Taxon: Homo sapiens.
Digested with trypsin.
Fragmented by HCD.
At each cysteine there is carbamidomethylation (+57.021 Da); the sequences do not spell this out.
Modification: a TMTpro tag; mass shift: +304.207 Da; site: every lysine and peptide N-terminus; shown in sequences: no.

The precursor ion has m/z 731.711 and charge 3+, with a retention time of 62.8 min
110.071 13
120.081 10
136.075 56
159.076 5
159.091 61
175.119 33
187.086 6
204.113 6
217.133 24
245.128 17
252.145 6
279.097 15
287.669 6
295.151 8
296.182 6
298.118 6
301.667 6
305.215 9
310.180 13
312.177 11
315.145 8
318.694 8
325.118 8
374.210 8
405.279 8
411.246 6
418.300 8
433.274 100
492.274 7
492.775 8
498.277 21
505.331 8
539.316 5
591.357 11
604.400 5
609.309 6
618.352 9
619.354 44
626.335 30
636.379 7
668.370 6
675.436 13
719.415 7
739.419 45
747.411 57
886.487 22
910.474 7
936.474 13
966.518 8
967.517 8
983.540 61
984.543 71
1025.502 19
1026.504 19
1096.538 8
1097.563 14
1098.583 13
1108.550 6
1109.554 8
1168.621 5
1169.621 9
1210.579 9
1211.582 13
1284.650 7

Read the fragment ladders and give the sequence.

Precursor m/z = 731.711, charge = 3+, neutral mass = 2192.111 Da.

The y series goes from the C-terminus, and its starting value is water plus a proton (19.018):
y1 175.119: +156.101 = R
y2 312.177: +137.058 = H
y3 411.246: +99.069 = V
y4 498.277: +87.031 = S
y5 626.335: +128.058 = Q
y6 739.419: +113.084 = L/I
y7 886.487: +147.068 = F
y8 983.540: +97.053 = P
y10 1168.621: +185.081 = a gap, perhaps A + N, or G + Q
From the last y ion to the intact peptide (MH+): 1024.50 = residues not identified by this step

The b series goes from the N-terminus, and its starting value is a proton (1.007):
b1 433.274: +432.267 = Q with the terminal +304.21
b2 619.354: +186.080 = W
b3 747.411: +128.057 = Q
b4 910.474: +163.063 = Y
b5 1025.502: +115.028 = D
b6 1096.538: +71.036 = A
b7 1210.579: +114.041 = N

The peptide that matches is QWQYDANPFLQSVHR, with a calculated mass of 2192.109 Da. The steps do not tell L from I, so the letters chosen there are not shown by the ladders.

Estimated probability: 99%
Assigned peaks: 110.071 imm(H) | 120.081 imm(F) | 136.075 imm(Y) | 159.091 imm(W) | 175.119 y1 | 217.133 int(PF-28) | 245.128 int(PF) | 279.097 int(YD) | 295.151 y2-17 | 305.215 cleaved tag | 312.177 y2 | 315.145 int(WQ) | 405.279 a1 | 411.246 y3 | 433.274 b1 | 492.274 y8(2+) | 492.775 y8(2+) isotope | 498.277 y4 | 591.357 a2 | 609.309 y5-17 | 619.354 b2 | 626.335 y5 | 719.415 a3 | 739.419 y6 | 747.411 b3 | 886.487 y7 | 910.474 b4 | 966.518 y8-17 | 967.517 y8-17 isotope | 983.540 y8 | 984.543 y8 isotope | 1025.502 b5 | 1026.504 b5 isotope | 1096.538 b6 | 1168.621 y10 | 1210.579 b7 | 1211.582 b7 isotope